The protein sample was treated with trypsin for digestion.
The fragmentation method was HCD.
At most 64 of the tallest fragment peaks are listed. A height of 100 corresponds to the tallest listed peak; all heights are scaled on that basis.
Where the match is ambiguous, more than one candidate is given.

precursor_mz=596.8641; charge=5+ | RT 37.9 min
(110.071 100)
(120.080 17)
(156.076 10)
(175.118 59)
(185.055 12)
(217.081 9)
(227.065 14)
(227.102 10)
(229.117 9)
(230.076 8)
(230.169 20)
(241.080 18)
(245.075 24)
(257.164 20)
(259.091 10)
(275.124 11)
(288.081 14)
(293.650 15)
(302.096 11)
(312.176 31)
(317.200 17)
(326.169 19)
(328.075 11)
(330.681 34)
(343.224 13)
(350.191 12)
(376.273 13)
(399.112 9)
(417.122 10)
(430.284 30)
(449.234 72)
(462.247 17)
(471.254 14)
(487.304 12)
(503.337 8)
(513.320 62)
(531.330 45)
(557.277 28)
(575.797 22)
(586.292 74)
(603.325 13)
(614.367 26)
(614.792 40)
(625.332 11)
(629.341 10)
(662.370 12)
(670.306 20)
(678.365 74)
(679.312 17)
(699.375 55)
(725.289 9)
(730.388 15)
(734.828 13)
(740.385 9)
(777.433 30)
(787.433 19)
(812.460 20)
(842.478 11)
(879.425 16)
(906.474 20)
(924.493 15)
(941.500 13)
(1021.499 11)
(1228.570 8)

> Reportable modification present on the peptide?
Yes, specifically a TMT 6/10/11-plex tag on the N-terminus and oxidation on M4.

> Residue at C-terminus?
Arginine, symbol R.

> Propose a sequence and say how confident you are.
(+229.16)-SLTM(+15.99)VEDNDDEEEDGDELLHHHR
Match confidence: 0.99

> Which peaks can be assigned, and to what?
{"110.071": "immonium H", "175.118": "y1", "217.081": "internal ED-CO", "227.065": "internal ED-H2O", "229.117": "internal VE", "230.076": "internal DN", "230.169": "tag ion", "241.080": "internal EE-H2O", "245.075": "internal ED", "259.091": "internal EE", "275.124": "internal HH", "288.081": "internal DGD", "293.650": "y4^2", "302.096": "internal EDG", "312.176": "y2", "317.200": "b1", "350.191": "y5^2", "417.122": "internal EDGD", "430.284": "b2", "449.234": "y3", "462.247": "y7-H2O^2", "471.254": "y7^2", "503.337": "a3", "513.320": "b3-H2O", "531.330": "b3", "557.277": "y9^2", "586.292": "y4", "614.367": "b4-CH4SO", "614.792": "y10^2", "670.306": "y11-H2O^2", "678.365": "b4", "679.312": "y11^2", "699.375": "y5", "734.828": "y12-H2O^2", "777.433": "b5", "812.460": "y6", "842.478": "b6-CH4SO", "906.474": "b6", "941.500": "y7", "1021.499": "b7", "1228.570": "y10"}